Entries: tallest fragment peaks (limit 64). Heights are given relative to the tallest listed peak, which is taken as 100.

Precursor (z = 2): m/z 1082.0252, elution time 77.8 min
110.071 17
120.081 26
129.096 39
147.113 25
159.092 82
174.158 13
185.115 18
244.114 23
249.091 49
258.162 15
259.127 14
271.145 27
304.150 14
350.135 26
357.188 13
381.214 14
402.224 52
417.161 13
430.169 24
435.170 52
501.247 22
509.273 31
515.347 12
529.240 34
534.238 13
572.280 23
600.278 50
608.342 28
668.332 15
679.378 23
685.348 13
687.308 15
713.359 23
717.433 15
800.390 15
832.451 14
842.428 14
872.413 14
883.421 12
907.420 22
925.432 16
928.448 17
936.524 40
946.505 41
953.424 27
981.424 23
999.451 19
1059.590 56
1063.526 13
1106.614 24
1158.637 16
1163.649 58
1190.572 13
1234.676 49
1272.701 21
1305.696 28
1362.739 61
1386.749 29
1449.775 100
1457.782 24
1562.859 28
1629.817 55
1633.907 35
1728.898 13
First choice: M(ox)TWVGDANNVINDMAIAALK
Assignment confidence: 90%
Close rivals: none
Mods: oxidation on M1
Formula: C93H151N25O30S2
Monoisotopic mass: 2162.0500 Da
Share of listed intensity explained: 29%
Measured neutral mass: 2162.036 Da
Residues whose order the peaks leave open: M1-T2, G5-D6, N9-V10, M14-A15, I16-L19
Peaks accounted for: 159.092 = immonium W; 1059.590 = y10; 1629.817 = y16; 435.170 = b3; 249.091 = b2; 946.505 = y9; 1386.749 = y13; 147.113 = y1; 1457.782 = y14; 1272.701 = y12; 717.433 = y7; 832.451 = y8; 534.238 = b4; 417.161 = b3-H2O; 1728.898 = y17; 515.347 = y5

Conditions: Proteins were digested with trypsin.